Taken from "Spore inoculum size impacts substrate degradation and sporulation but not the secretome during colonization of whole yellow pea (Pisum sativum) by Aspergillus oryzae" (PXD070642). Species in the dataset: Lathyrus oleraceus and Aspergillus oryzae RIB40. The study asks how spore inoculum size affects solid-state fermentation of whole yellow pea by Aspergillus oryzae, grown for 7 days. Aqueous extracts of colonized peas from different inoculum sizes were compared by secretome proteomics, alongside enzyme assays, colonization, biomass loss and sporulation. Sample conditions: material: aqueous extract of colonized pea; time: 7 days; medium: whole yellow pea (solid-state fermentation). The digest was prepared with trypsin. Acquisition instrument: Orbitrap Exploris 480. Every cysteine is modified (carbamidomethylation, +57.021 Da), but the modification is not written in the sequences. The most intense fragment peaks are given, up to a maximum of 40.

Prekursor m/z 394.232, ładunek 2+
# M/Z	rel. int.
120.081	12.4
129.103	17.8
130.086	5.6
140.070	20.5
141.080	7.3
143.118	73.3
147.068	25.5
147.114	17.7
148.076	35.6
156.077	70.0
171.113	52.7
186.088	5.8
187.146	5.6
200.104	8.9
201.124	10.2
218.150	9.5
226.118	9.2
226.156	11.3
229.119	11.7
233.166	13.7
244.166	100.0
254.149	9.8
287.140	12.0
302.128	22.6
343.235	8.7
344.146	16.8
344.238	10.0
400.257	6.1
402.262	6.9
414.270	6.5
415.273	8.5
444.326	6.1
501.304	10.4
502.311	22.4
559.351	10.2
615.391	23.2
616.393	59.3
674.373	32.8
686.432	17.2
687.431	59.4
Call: IDDIIAK (confidence 80%); another sequence or form (confidence 20%)
Observed mass: 786.449 Da
What each peak is:
147.114 y1
218.150 y2
444.326 y4
559.351 y5
674.373 y6
229.119 b2
344.146 b3
129.103 y1-H2O
130.086 y1-NH3
201.124 a2